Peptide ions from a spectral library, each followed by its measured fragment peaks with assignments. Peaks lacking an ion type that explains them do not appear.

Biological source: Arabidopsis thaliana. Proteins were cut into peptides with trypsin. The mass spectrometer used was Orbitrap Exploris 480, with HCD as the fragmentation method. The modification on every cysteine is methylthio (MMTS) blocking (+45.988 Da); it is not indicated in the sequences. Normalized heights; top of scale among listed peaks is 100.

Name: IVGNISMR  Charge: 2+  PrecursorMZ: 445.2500
158.093	7	y1-NH3
175.120	29	y1
185.166	46	a2
213.161	10	b2
289.133	2	y2-NH3
376.164	4	y3-NH3
393.193	6	y3
506.277	4	y4
620.320	5	y5
660.317	5	y6-NH3
677.342	100	y6
776.409	30	y7
Certainty: 0.99

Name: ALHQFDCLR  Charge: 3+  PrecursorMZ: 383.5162
120.081	82	Imm-F
157.134	31	a2
158.093	11	y1-NH3
175.119	55	y1
223.156	15	int(LH-CO)
235.094	11	int(CL-CO)
251.151	49	int(LH)
263.089	5	int(CL)
265.032	5	int(DC)
266.126	28	int(HQ)
271.177	9	y2-NH3
288.204	33	y2
304.178	6	b3-H2O
322.188	27	b3
379.209	12	int(LHQ)
405.175	4	y6-H2O(2+)
420.173	4	y3-NH3
433.220	11	b4-NH3
437.201	100	y3
450.247	17	b4
473.704	5	y7-H2O(2+)
482.711	32	y7(2+)
528.221	11	int(HQFD)
530.741	7	y8-NH3(2+)
534.218	8	y4-H2O
539.253	5	y8(2+)
552.228	58	y4
580.289	4	b5-NH3
597.317	6	b5
681.284	4	y5-H2O
699.297	31	y5
712.342	5	b6
809.346	14	y6-H2O
810.333	18	y6-NH3
827.356	56	y6
Certainty: 0.99

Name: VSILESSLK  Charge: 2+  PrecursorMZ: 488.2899
129.103	41	y1-H2O
130.087	21	y1-NH3
147.113	48	y1
159.113	42	a2
169.098	27	b2-H2O
187.108	42	b2
260.198	24	y2
282.182	21	b3-H2O
347.230	11	y3
434.262	36	y4
545.295	9	y5-H2O
563.305	42	y5
676.389	100	y6
789.474	54	y7
858.493	9	y8-H2O
876.506	98	y8
Certainty: 0.99

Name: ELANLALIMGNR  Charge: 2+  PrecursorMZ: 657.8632
158.093	3	y1-NH3
175.120	8	y1
185.129	4	int(LA)
186.088	16	int(AN)
200.140	4	int(NL-CO)
215.140	48	a2
225.124	7	b2-H2O
228.135	5	int(NL)
243.135	22	b2
296.162	8	b3-H2O
298.213	3	int(LAL)
299.172	16	int(LAN)
314.172	7	b3
329.158	3	y3-NH3
346.184	14	y3
370.209	3	int(ANLA)
410.204	11	b4-H2O
411.187	5	b4-NH3
412.257	3	int(LANL)
428.215	8	b4
460.198	5	y4-NH3
477.225	32	y4
513.303	3	a5
523.289	19	b5-H2O
524.270	5	b5-NH3
541.301	4	b5
590.309	42	y5
594.323	4	b6-H2O
595.310	4	b6-NH3
612.332	2	b6
703.394	59	y6
757.406	3	y7-NH3
774.431	100	y7
887.516	29	y8
984.537	3	y9-NH3
1001.559	35	y9
1055.571	6	y10-NH3
1072.596	37	y10
Certainty: 0.99

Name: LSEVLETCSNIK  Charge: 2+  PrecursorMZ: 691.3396
129.103	41	y1-H2O
130.087	10	y1-NH3
147.113	22	y1
173.129	39	a2
183.114	45	b2-H2O
189.088	6	int(SE-CO)
199.072	10	int(SE-H2O)
201.124	46	b2
213.161	10	int(VL)
217.083	27	int(SE)
229.119	9	int(EV)
243.135	8	int(LE)
260.198	8	y2
298.141	8	int(SEV-H2O)
312.156	61	b3-H2O
316.150	23	int(SEV)
330.166	31	b3
351.080	8	int(CSN)
357.215	5	y3-NH3
401.241	17	a4
411.225	8	b4-H2O
429.236	13	b4
461.271	16	y4
610.272	14	y5
711.320	46	y6
822.346	13	y7-H2O
840.361	69	y7
935.439	7	y8-H2O
953.446	100	y8
1052.513	36	y9
1163.548	6	y10-H2O
1181.551	17	y10
1268.587	20	y11
Certainty: 0.99

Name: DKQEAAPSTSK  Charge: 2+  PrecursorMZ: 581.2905
129.103	100	y1-H2O
130.087	7	y1-NH3
147.113	14	y1
216.135	6	a2
226.119	57	b2-H2O
227.104	8	b2-NH3
234.146	21	y2
244.130	43	b2
256.130	3	int(APS)
258.109	6	int(QE)
268.130	8	int(PST-H2O)
286.141	3	int(PST)
329.146	6	int(QEA)
335.194	12	y3
354.178	19	b3-H2O
355.162	11	b3-NH3
372.189	28	b3
373.170	3	int(PSTS)
400.183	4	int(QEAA)
414.199	4	b8(2+)
422.226	8	y4
450.726	15	y9-H2O(2+)
483.221	4	b4-H2O
501.229	8	b4
501.270	12	y5-H2O
514.773	3	y10-H2O(2+)
519.279	100	y5
523.778	12	y10(2+)
572.282	12	precursor-H2O(2+)
572.781	15	precursor-NH3(2+)
590.316	42	y6
625.297	4	b6-H2O
626.279	4	b6-NH3
643.302	12	b6
661.353	53	y7
772.387	12	y8-H2O
790.396	77	y8
900.444	13	y9-H2O
901.430	40	y9-NH3
918.455	55	y9
928.441	3	b9
Certainty: 0.99